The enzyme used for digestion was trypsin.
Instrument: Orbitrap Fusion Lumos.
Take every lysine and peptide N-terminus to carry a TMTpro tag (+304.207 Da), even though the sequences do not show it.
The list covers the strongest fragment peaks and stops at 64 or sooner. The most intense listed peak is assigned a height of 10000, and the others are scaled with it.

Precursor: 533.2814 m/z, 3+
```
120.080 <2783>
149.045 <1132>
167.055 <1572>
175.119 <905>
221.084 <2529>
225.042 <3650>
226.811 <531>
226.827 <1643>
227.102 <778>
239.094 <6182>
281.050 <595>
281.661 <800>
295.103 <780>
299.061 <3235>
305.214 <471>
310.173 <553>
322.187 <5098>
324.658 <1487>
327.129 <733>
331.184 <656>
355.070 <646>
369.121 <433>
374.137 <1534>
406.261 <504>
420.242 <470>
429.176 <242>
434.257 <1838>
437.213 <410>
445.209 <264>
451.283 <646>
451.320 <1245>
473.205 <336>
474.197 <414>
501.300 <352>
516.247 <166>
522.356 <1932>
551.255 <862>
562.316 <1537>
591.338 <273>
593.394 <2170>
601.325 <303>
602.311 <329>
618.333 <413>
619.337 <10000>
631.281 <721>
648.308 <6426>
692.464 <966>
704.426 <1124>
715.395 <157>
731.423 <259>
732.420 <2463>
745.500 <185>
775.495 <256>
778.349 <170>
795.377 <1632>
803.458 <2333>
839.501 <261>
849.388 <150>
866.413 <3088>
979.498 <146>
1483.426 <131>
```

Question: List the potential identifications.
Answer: EQGIAFPNDFR
Posterior probability: 99%

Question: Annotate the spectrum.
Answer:
mz,ion
120.08,imm(F)
175.12,y1
305.21,tag ion
322.19,y2
324.66,y5^2+
327.13,int(PND)
406.26,a1
434.26,b1
437.21,y3
474.20,int(FPND)
551.26,y4
562.32,b2
591.34,a3
601.33,b3-H2O
602.31,b3-NH3
619.34,b3
631.28,y5-NH3
648.31,y5
704.43,a4
715.40,b4-NH3
732.42,b4
778.35,y6-NH3
795.38,y6
803.46,b5
849.39,y7-NH3
866.41,y7
979.50,y8

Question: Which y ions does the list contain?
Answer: y1, y2, y3, y4, y5, y6, y7 and y8.

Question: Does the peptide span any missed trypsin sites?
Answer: It has none.

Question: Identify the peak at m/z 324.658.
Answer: The signal at m/z 324.658 corresponds to y5^2+, namely the last 5 residues (PNDFR), charge 2+.